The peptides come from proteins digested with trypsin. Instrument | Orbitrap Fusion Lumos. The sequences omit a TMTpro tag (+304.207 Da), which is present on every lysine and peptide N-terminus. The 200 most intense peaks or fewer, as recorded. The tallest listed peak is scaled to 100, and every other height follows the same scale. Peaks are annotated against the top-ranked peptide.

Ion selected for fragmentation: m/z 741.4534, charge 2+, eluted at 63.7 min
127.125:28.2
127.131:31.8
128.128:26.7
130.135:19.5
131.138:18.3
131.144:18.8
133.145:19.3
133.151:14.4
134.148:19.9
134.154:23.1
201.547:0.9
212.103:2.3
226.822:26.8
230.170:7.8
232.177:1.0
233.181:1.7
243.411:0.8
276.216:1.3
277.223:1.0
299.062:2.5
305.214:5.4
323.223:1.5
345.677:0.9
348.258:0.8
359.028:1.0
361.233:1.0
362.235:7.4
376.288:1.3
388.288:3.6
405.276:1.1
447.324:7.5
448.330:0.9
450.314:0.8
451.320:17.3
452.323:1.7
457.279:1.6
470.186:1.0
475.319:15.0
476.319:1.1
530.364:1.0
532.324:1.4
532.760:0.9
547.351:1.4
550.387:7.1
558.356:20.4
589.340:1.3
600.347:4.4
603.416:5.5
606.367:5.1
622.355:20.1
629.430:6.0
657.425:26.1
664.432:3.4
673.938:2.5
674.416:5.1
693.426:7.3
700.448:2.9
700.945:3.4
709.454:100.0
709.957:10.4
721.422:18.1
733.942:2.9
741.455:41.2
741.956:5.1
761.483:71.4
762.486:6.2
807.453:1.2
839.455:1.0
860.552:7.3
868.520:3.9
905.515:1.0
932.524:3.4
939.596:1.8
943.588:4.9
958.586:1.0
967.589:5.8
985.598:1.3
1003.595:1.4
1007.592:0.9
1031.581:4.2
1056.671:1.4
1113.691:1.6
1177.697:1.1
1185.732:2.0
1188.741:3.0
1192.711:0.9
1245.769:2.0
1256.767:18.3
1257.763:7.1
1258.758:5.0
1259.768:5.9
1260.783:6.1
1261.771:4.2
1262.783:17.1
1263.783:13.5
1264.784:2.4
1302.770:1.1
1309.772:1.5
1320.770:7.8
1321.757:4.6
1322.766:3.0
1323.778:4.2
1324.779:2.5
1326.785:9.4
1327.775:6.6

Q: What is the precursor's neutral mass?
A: That works out to 1480.892 Da: (m/z − 1.00728) × 2.

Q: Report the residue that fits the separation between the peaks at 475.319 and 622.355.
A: gap=147.036; residue=methionine (M) with oxidation; residue mass=147.035

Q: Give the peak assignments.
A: 709.454 is prec-64^2, 761.483 is y4, 741.455 is prec^2, 127.131 is tag reporter, 127.125 is tag reporter, 128.128 is tag reporter, 657.425 is b4-64, 134.154 is tag reporter, 558.356 is b3-64, 622.355 is b3, 134.148 is tag reporter, 130.135 is tag reporter, 133.145 is tag reporter, 131.144 is tag reporter, 131.138 is tag reporter, 721.422 is b4, 451.320 is y1, 475.319 is b2, 133.151 is tag reporter, 709.957 is prec-64^2 M+1, 447.324 is a2, 362.235 is b1, 860.552 is y5, 693.426 is a4, 550.387 is y2, 762.486 is y4 M+1, 967.589 is b7-64, 305.214 is whole tag, 741.956 is prec^2 M+1, 943.588 is y6-64, 1031.581 is b7, 868.520 is b6-64, 664.432 is y3, 932.524 is b6, 452.323 is y1 M+1, 1056.671 is y7-64, 1003.595 is a7, 476.319 is b2 M+1, 448.330 is a2 M+1, 1007.592 is y6

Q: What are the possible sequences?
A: GLM[+15.9949]VPNVK
Probability: 0.99

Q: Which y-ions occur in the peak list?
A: y1, y2, y3, y4, y5 and y6.